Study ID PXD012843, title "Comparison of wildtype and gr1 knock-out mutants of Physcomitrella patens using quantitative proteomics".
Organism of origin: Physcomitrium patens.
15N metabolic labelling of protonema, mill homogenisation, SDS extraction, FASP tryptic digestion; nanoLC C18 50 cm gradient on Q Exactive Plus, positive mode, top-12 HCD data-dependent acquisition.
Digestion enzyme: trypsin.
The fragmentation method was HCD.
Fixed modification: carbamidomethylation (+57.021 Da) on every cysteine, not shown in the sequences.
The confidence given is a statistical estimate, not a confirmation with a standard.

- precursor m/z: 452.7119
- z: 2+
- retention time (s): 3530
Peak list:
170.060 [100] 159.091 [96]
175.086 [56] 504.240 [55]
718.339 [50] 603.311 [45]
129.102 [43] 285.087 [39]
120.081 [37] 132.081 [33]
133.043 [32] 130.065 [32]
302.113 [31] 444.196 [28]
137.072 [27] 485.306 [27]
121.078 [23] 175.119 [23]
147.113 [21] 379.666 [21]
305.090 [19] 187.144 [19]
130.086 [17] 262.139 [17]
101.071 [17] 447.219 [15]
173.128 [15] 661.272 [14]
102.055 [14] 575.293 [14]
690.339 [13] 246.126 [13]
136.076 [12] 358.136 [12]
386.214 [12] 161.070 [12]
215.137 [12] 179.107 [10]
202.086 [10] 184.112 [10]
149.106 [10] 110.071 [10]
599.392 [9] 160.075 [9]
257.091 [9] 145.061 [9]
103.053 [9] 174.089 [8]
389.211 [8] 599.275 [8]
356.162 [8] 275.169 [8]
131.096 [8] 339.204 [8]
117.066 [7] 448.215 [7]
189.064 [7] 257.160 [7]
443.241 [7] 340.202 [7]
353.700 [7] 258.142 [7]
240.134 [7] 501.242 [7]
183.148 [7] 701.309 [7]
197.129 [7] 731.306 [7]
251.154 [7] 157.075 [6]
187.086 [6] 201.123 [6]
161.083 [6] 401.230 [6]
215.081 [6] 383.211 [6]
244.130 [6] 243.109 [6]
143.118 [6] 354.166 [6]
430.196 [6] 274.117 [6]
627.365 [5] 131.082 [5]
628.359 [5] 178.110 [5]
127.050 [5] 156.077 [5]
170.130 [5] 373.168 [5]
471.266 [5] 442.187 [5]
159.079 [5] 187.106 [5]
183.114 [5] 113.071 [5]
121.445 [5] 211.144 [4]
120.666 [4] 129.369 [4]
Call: WDVGGQDK
Match confidence: confident, 99%
Also possible: none in contention
Mods: none; Error: +0.7 ppm; Bonds covered: 6 of 7; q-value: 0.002; Neutral mass: 903.409 Da; Stretches of unproven order: G5-Q6
Identified fragments: Q immonium = 101.071, y1-H2O = 129.102, y1-NH3 = 130.086, y1 = 147.113, W immonium = 159.091, int(GGQ) = 243.109, y2-H2O = 244.130, y2 = 262.139, a2 = 274.117, b2 = 302.113, int(GGQD) = 358.136, y3-NH3 = 373.168, y4-NH3 = 430.196, precursor-NH3²⁺ = 444.196, y4 = 447.219, y5 = 504.240, y6 = 603.311, y7-NH3 = 701.309, y7 = 718.339